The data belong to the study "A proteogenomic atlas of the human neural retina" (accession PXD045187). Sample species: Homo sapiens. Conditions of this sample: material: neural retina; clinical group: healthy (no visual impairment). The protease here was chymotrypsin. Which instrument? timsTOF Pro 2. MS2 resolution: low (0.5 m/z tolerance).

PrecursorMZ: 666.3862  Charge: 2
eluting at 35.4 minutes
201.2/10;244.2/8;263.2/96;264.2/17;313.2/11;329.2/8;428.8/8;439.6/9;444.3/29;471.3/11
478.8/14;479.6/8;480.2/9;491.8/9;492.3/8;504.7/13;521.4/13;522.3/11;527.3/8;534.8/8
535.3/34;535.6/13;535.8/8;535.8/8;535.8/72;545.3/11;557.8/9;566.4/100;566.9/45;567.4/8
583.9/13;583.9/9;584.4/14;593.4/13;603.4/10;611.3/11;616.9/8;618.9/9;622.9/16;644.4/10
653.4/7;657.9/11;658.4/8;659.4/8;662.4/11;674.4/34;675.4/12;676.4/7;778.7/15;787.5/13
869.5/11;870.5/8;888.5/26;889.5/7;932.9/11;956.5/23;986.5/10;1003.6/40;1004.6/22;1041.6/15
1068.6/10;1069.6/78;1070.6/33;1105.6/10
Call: SLKDTIARALPF
How sure: 99%
Alternative assignments: none
Modifications: none; Share of listed intensity explained: 58%; Bond coverage: 10 of 11; Measured neutral mass: 1330.758 Da; Specificity: one end was not made by the enzyme; Residues the ladder does not order: R8-A9
Peak labels: y10(2+) = 566.4 | y2 = 263.2 | b10 = 1069.6 | y9 = 1003.6 | y6 = 674.4 | b10(2+) = 535.3 | b10 13C = 1070.6 | b4 = 444.3 | y8 = 888.5 | b9 = 956.5 | y9 13C = 1004.6 | y11(2+) = 622.9 | a10 = 1041.6 | b9(2+) = 478.8 | b11(2+) = 583.9 | y7 = 787.5 | y6 13C = 675.4 | b5 = 545.3 | y5 = 603.4 | b2 = 201.2 | y9-NH3 = 986.5 | b3 = 329.2 | b6 = 658.4 | b5-H2O = 527.3 | y8 13C = 889.5